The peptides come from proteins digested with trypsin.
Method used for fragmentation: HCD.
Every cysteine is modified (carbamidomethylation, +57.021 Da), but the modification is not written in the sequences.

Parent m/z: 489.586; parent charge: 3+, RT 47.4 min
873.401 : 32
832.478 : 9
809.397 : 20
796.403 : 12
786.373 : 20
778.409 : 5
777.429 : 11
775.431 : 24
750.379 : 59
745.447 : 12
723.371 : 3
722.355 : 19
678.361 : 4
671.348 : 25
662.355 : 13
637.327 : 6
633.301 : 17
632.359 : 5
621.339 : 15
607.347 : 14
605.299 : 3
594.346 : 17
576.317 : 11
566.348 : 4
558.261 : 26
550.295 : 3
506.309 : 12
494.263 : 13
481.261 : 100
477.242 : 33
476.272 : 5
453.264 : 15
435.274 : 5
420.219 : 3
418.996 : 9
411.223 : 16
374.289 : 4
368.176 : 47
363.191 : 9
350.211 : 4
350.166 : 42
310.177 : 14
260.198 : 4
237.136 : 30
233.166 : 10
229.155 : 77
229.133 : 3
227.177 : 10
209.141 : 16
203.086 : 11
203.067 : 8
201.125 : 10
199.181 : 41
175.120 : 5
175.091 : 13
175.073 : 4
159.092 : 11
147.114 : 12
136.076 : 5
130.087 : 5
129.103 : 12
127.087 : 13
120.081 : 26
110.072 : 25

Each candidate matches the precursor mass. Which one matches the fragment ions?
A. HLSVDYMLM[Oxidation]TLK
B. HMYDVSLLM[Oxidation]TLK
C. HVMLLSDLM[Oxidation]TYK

Answer: C
b and y ions matched to peaks: 2 for A, 2 for B and 13 for C.

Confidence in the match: secure
Annotated peaks: 481.261 is b4, 368.176 is b3, 350.166 is b3-H2O, 199.181 is int LL-CO, 873.401 is y7, 237.136 is b2, 558.261 is y4, 671.348 is y5, 110.072 is immonium H, 786.373 is y6, 594.346 is b5, 209.141 is a2, 411.223 is y3, 453.264 is a4, 607.347 is y5-CH4SO, 310.177 is y2, 494.263 is y4-CH4SO, 147.114 is y1, 796.403 is b7, 129.103 is y1-H2O, 201.125 is int LS, 227.177 is int LL, 203.067 is int SD, 136.076 is immonium Y, 130.087 is y1-NH3, 566.348 is a5, 175.073 is int SD-CO, 550.295 is y9^2